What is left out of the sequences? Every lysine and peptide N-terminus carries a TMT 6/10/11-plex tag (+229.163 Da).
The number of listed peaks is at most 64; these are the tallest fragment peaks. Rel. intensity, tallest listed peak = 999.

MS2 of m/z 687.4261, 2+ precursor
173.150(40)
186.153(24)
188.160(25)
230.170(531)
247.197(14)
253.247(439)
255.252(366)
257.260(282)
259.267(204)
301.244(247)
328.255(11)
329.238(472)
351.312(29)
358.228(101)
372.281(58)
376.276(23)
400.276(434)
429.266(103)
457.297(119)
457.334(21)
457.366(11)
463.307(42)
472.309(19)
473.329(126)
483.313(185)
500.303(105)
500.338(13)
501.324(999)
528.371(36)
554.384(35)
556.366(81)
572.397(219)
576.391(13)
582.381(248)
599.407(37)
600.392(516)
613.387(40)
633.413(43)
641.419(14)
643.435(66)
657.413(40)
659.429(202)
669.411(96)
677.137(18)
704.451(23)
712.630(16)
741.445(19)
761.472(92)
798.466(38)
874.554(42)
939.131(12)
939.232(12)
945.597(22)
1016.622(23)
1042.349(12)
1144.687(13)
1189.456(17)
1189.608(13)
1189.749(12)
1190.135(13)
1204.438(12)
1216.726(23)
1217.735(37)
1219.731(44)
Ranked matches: {"QAALGAGLSK": "90%"}
PTMs: only the fixed ones
Chemical formula: C55[13C]8H110N14[15N]2O17
Calculated monoisotopic mass: 1372.8444 Da
Share of listed intensity explained: 18%
From protein: Aspartate transaminase aat1 (KIW84_020062, A0A9D4Y404)
Residues: 80-89
Taxon: Pisum sativum
Order not shown by the fragments: none
Fragment assignments: [(230.170, "whole tag"), (358.228, "b1"), (376.276, "y1"), (429.266, "b2"), (463.307, "y2"), (472.309, "a3"), (500.303, "b3"), (576.391, "y3"), (613.387, "b4"), (633.413, "y4"), (704.451, "y5"), (741.445, "b6"), (761.472, "y6"), (798.466, "b7"), (874.554, "y7"), (945.597, "y8"), (1016.622, "y9")]

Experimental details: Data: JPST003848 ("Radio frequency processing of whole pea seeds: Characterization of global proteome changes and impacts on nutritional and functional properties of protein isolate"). Sample origin: Lathyrus oleraceus subsp. oleraceus. Recorded for this sample: material: seed protein isolate. Enzyme: trypsin. Instrument for these spectra: Q Exactive.